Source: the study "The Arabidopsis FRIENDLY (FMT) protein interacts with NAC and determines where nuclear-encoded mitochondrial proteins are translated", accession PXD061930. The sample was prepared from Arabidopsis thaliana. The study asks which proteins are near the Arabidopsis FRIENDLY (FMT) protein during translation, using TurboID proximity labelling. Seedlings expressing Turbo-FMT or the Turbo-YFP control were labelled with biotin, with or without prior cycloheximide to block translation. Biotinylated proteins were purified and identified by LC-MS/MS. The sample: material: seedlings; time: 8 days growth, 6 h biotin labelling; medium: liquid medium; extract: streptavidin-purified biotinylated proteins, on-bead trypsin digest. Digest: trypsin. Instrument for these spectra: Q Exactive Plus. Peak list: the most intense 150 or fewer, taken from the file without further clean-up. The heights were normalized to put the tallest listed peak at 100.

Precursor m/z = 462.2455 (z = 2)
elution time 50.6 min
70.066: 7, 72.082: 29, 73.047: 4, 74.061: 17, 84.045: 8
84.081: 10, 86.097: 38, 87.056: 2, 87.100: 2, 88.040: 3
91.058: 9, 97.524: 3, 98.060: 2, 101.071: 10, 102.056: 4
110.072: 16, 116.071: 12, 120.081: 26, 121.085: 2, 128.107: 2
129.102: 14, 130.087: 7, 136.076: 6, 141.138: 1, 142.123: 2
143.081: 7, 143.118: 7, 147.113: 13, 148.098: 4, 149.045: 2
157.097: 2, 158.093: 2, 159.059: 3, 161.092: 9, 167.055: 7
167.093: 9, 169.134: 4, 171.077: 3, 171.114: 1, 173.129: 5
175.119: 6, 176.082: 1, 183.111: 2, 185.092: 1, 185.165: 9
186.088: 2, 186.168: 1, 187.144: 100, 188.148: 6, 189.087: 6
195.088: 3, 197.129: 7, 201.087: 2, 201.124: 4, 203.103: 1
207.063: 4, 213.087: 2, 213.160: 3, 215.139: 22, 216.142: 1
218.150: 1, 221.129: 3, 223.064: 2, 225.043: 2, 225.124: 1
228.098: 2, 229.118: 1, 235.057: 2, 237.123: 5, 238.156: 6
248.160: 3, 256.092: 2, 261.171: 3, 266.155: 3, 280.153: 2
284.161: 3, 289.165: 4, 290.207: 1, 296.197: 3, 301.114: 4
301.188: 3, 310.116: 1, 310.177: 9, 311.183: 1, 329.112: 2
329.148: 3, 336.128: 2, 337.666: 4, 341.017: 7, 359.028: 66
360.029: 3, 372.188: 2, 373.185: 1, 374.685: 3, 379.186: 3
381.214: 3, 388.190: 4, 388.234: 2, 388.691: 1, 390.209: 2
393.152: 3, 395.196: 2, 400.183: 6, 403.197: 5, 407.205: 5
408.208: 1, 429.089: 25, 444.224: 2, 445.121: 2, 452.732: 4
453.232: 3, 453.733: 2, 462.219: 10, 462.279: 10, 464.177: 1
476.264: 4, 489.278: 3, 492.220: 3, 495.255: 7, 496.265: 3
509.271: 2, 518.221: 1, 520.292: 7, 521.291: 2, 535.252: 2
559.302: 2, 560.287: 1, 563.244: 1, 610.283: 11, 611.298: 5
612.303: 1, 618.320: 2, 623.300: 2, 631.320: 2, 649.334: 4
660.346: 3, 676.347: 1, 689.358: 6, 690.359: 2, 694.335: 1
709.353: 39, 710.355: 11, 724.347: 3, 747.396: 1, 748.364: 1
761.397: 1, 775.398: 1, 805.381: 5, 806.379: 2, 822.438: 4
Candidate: TLVDNAYK (prob. 0.99)
Formula: C41H66N10O14 | Monoisotopic mass: 922.4760 Da | Share of listed intensity explained: 42% | Cleavages seen: 7 of 7 | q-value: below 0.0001 | Residues the ladder does not order: none
Peak assignments: 187.144 -> a2, 709.353 -> y6, 86.097 -> Imm-L/I, 72.082 -> Imm-V, 215.139 -> b2, 74.061 -> a1, 129.102 -> y1-H2O, 147.113 -> y1, 610.283 -> y5, 710.355 -> y6 13C, 84.081 -> Imm-K-NH3, 310.177 -> y2, 197.129 -> b2-H2O, 495.255 -> y4, 130.087 -> y1-NH3, 188.148 -> a2 13C, 400.183 -> int(VDNA), 136.076 -> Imm-Y, 301.114 -> int(DNA), 822.438 -> y7, 381.214 -> y3, 88.040 -> Imm-D, 296.197 -> b3-H2O, 329.148 -> int(VDN), 87.100 -> Imm-L/I 13C, 87.056 -> Imm-N, 464.177 -> int(DNAY), 311.183 -> y2 13C, 216.142 -> b2 13C